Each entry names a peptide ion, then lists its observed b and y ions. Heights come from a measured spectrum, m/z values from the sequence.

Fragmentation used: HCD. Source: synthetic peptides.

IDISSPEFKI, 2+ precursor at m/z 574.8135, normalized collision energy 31
1035.536 80 = y9
1017.525 5 = b9
920.509 79 = y8
807.425 100 = y7
720.393 44 = y6
633.361 72 = y5
429.234 4 = b4
407.265 27 = y3
342.202 8 = b3
317.184 6 = y5(2+)
260.197 27 = y2
229.118 87 = b2
132.102 7 = y1

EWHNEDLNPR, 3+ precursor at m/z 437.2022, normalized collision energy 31
924.385 3 = b7
857.411 3 = y7
811.301 12 = b6
743.368 1 = y6
696.274 3 = b5
614.326 11 = y5
499.299 28 = y4
497.739 5 = y8(2+)
453.188 5 = b3
386.215 62 = y3
372.188 1 = y6(2+)
272.172 100 = y2
175.119 40 = y1
136.589 7 = y2(2+)

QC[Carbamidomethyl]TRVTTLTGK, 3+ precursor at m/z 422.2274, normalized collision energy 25
847.409 4 = b7
746.361 2 = b6
719.430 7 = y7
620.361 53 = y6
568.808 51 = y10(2+)
559.785 24 = b10(2+)
546.245 4 = b4
519.314 100 = y5
488.793 97 = y9(2+)
438.269 34 = y8(2+)
424.208 2 = b7(2+)
418.266 53 = y4
310.684 3 = y6(2+)
305.182 77 = y3
289.096 5 = b2
273.626 2 = b4(2+)
260.160 7 = y5(2+)
209.637 5 = y4(2+)
204.134 35 = y2
147.113 41 = y1

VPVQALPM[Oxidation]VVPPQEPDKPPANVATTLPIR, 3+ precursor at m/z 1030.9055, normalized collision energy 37
1944.055 4 = y18
1847.002 3 = y17
1718.944 3 = y16
1589.901 26 = y15
1377.821 35 = y13
1249.726 100 = y12
1152.674 30 = y11
1070.592 1 = y20(2+)
1055.621 4 = y10
1050.602 1 = b10
1021.057 85 = y19(2+)
984.584 9 = y9
972.531 13 = y18(2+)
951.533 7 = b9
924.005 1 = y17(2+)
870.541 6 = y8
852.465 10 = b8
795.454 4 = y15(2+)
771.472 13 = y7
700.435 7 = y6
689.414 6 = y13(2+)
625.367 39 = y12(2+)
608.377 33 = b6
599.388 6 = y5
576.840 3 = y11(2+)
498.340 7 = y4
495.293 49 = b5
424.255 23 = b4
385.256 19 = y3
296.197 12 = b3
197.128 55 = b2
175.119 14 = y1

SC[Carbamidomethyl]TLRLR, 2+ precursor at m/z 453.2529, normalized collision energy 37
731.387 9 = b6
658.436 16 = y5
618.303 47 = b5
557.388 9 = y4
444.304 5 = y3
409.737 26 = y6(2+)
349.118 18 = b3
329.722 19 = y5(2+)
309.655 2 = b5(2+)
288.203 37 = y2
279.198 12 = y4(2+)
248.070 46 = b2
175.119 100 = y1

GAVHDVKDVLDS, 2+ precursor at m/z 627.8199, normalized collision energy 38
1034.563 4 = b10
1027.505 7 = y9
921.479 25 = b9
890.447 7 = y8
822.410 57 = b8
775.420 6 = y7
707.383 17 = b7
676.351 18 = y6
579.289 85 = b6
575.299 5 = b11(2+)
563.791 1 = y10(2+)
517.785 2 = b10(2+)
514.256 17 = y9(2+)
480.220 100 = b5
461.243 31 = b9(2+)
433.229 1 = y4
411.709 81 = b8(2+)
388.213 1 = y7(2+)
365.193 54 = b4
354.195 4 = b7(2+)
338.679 9 = y6(2+)
228.134 11 = b3
221.077 58 = y2
129.066 12 = b2
106.050 20 = y1

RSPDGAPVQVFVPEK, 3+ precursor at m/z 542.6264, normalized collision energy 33
1042.593 2 = y9
1007.527 2 = b10
945.540 3 = y8
908.458 9 = b9
846.472 14 = y7
780.400 14 = b8
718.413 15 = y6
619.345 15 = y5
584.279 100 = b6
521.800 8 = y9(2+)
513.242 16 = b5
504.267 4 = b10(2+)
472.277 10 = y4
456.220 5 = b4
454.733 5 = b9(2+)
390.704 4 = b8(2+)
373.208 69 = y3
341.169 20 = b7(2+)
292.643 5 = b6(2+)
276.155 3 = y2
147.113 6 = y1

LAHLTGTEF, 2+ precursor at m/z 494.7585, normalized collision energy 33
823.431 13 = b8
694.388 13 = b7
593.341 7 = b6
536.319 12 = b5
435.271 17 = b4
412.219 1 = b8(2+)
347.698 1 = b7(2+)
322.187 47 = b3
185.128 1 = b2
166.086 100 = y1

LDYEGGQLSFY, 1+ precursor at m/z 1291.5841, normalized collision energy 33
963.442 11 = b9
876.410 37 = b8
763.326 100 = b7
657.324 5 = y5
635.267 26 = b6
578.246 21 = b5
529.266 4 = y4
521.224 48 = b4
416.182 7 = y3
392.182 39 = b3
329.150 15 = y2
229.118 15 = b2
182.081 5 = y1

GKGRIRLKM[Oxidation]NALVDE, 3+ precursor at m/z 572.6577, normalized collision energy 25
784.956 39 = b14(2+)
727.443 100 = b13(2+)
677.909 51 = b12(2+)
621.367 9 = b11(2+)
585.848 2 = b10(2+)
362.156 12 = y3
263.087 98 = y2
148.060 38 = y1

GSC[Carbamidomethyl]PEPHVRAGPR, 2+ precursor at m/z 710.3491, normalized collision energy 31
1245.579 7 = b12
1148.527 6 = b11
1020.468 6 = b9
889.511 5 = y8
864.367 5 = b8
638.322 6 = y11(2+)
558.307 28 = y10(2+)
556.331 5 = y5
445.259 100 = y8(2+)
400.230 7 = y4
329.193 6 = y3
305.091 9 = b3
175.119 9 = y1

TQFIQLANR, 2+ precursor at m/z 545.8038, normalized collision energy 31
861.494 100 = y7
731.409 1 = b6
714.426 41 = y6
601.342 48 = y5
490.266 3 = b4
473.283 19 = y4
431.251 1 = y7(2+)
377.182 25 = b3
360.199 13 = y3
357.716 1 = y6(2+)
289.162 5 = y2
230.114 76 = b2
175.119 7 = y1

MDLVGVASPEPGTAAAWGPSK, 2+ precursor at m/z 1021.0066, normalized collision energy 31
1582.786 18 = y17
1525.765 8 = y16
1426.696 53 = y15
1355.659 52 = y14
1268.627 100 = y13
1171.574 8 = y12
1153.556 4 = b12
1042.532 86 = y11
945.479 4 = y10
888.457 5 = y9
870.439 4 = b9
791.897 3 = y17(2+)
787.410 12 = y8
773.386 4 = b8
716.373 19 = y7
686.354 6 = b7
678.333 4 = y14(2+)
645.336 33 = y6
634.817 5 = y13(2+)
615.317 11 = b6
574.298 44 = y5
521.769 9 = y11(2+)
516.249 24 = b5
459.227 7 = b4
388.219 39 = y4
360.159 57 = b3
331.198 14 = y3
247.075 42 = b2
234.145 3 = y2
147.113 7 = y1

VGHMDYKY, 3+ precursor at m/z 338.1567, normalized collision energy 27
719.307 37 = y5
588.266 13 = y4
540.224 7 = b5
473.239 27 = y3
457.197 100 = y7(2+)
428.687 17 = y6(2+)
425.197 6 = b4
310.176 37 = y2
294.156 14 = b3
182.081 63 = y1